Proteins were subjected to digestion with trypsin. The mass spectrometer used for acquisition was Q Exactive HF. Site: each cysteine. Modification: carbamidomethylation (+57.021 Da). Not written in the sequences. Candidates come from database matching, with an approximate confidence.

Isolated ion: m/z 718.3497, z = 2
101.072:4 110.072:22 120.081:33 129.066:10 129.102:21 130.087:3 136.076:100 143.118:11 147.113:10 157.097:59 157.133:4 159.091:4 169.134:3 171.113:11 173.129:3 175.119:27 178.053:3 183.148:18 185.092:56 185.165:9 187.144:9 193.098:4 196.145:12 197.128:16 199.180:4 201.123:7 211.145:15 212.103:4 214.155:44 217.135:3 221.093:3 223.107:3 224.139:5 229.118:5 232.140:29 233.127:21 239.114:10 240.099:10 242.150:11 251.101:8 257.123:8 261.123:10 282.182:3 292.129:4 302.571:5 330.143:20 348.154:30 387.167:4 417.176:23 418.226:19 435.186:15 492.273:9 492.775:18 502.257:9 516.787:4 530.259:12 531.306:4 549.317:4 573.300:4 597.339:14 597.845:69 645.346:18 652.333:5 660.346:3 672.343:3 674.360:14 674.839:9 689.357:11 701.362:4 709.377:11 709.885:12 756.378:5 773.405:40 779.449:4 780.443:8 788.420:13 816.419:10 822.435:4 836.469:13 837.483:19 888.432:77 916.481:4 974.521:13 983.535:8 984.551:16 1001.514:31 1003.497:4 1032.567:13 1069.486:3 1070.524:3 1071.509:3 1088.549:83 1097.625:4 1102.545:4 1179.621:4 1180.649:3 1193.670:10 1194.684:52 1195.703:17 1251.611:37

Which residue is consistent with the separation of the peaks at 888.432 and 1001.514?
Spacing 113.082 -> leucine or isoleucine (L/I), residue mass 113.084.

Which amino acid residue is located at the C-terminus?
Arginine [R].

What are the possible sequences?
#1 SPYSIDQNLWGR [0.99]

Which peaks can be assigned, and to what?
immonium Q	101.072
immonium Y	136.076
a2	157.097
immonium W	159.091
internal SI-CO	173.129
y1	175.119
b2	185.092
internal SI	201.123
internal YS-CO	223.107
internal ID	229.118
y2	232.140
internal PY-CO	233.127
internal YS	251.101
internal PY	261.123
b3-H2O	330.143
b3	348.154
b4-H2O	417.176
b4	435.186
b5-H2O	530.259
y4	531.306
y5	645.346
y11++	674.839
y6-NH3	756.378
y6	773.405
y7	888.432
y8	1001.514
y9	1088.549
y10	1251.611

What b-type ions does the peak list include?
b2, b3 and b4.

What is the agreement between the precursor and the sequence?
Error in ppm: -3.0 (calculated m/z 718.3519).

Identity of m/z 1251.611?
mz=1251.611; ion=y10; description=the last 10 residues (YSIDQNLWGR), charge 1+